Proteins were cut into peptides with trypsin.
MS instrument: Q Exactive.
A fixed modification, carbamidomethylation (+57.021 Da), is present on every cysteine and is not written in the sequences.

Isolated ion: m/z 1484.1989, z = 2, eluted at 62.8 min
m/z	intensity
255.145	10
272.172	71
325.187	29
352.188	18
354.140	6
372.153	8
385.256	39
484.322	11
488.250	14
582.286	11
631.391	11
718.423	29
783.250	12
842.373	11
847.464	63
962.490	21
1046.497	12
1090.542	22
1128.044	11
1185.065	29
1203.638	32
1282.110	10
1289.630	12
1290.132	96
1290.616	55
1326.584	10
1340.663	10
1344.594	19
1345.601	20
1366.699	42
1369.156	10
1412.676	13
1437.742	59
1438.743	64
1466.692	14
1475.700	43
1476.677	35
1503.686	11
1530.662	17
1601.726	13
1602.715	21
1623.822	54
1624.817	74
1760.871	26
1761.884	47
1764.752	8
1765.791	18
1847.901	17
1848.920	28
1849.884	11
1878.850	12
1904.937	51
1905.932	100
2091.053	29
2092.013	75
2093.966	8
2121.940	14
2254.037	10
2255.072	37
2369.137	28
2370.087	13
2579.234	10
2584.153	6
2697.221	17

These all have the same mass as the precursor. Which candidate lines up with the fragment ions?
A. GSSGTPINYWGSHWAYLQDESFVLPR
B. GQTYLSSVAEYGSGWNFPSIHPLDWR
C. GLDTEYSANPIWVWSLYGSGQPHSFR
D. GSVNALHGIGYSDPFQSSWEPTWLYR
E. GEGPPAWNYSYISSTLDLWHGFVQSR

Best fit: A

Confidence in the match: 0.90
Peaks accounted for: 272.172 -> y2 | 385.256 -> y3 | 484.322 -> y4 | 631.391 -> y5 | 718.423 -> y6 | 847.464 -> y7 | 962.490 -> y8 | 1090.542 -> y9 | 1203.638 -> y10 | 1366.699 -> y11 | 1437.742 -> y12 | 1623.822 -> y13 | 1760.871 -> y14 | 1847.901 -> y15 | 1904.937 -> y16 | 2254.037 -> y18 | 1289.630 -> y21^2 | 1344.594 -> b13 | 1530.662 -> b14 | 1601.726 -> b15 | 1764.752 -> b16 | 255.145 -> y2-17 | 372.153 -> b5-18 | 582.286 -> b7-18 | 1326.584 -> b13-18 | 1475.700 -> prec-17^2 | 325.187 -> int PIN | 488.250 -> int PINY | 1345.601 -> b13 M+1 | 1438.743 -> y12 M+1 | 1624.817 -> y13 M+1 | 1761.884 -> y14 M+1 | 1848.920 -> y15 M+1 | 1905.932 -> y16 M+1